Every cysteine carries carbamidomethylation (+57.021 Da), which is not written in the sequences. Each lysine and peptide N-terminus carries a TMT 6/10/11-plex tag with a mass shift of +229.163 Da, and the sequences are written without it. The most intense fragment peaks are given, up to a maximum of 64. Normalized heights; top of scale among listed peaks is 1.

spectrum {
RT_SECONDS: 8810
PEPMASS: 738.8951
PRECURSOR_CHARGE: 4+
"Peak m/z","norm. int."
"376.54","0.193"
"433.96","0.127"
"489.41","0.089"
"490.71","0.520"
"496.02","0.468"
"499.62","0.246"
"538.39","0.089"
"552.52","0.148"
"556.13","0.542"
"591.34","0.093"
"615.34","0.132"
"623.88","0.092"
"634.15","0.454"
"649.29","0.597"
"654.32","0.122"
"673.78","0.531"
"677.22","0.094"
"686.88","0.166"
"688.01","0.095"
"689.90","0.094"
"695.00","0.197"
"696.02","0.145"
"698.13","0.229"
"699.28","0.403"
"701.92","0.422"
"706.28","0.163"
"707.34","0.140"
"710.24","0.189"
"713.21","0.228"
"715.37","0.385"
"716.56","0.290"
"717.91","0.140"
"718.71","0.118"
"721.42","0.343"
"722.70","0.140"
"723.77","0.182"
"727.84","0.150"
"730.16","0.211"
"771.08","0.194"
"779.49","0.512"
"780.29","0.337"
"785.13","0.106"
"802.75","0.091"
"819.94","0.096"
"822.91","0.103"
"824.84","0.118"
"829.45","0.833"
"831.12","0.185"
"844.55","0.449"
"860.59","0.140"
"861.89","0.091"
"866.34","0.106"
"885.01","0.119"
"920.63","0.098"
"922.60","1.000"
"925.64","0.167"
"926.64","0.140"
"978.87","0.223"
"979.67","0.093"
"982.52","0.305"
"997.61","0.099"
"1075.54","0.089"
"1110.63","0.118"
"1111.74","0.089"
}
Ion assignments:
496.02	y_6 2+
552.52	y_7 2+
654.32	y_3
715.37	y_9 2+
779.49	y_10 2+
925.64	b_13 2+
978.87	y_13 2+
982.52	b_14 2+
997.61	b_7
1110.63	b_8
1111.74	b_8 iso1
Top candidate: EEPPTTLLWVQYYLAQHYDK, 99%
Mods: only the fixed ones | Elemental formula: C134[13C]8H208N28[15N]2O38 | Bonds covered: 7 of 19 | Protein: N-alpha-acetyltransferase 15, NatA auxiliary subunit (NAA15, Q9BXJ9) | Organism: Homo sapiens | Neutral mass: 2951.551 Da | Stretches of unproven order: E1-L7, W9-V10, A15-H17, Y18-K20

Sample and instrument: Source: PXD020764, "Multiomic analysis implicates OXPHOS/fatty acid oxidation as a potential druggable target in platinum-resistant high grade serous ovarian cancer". Species sampled: Homo sapiens. Conditions of this sample: material: cells; health: high grade serous ovarian cancer; extract: acetyl-lysine peptide enrichment (acetylome); multiplexed conditions: cell line pairs (platinum-sensitive and resistant), carboplatin 8 h, 24 h or vehicle, plus bridge channel. The proteins had been digested by trypsin. Acquisition: CID on Orbitrap Fusion. Low-resolution MS/MS; allow 0.5 m/z on fragment masses.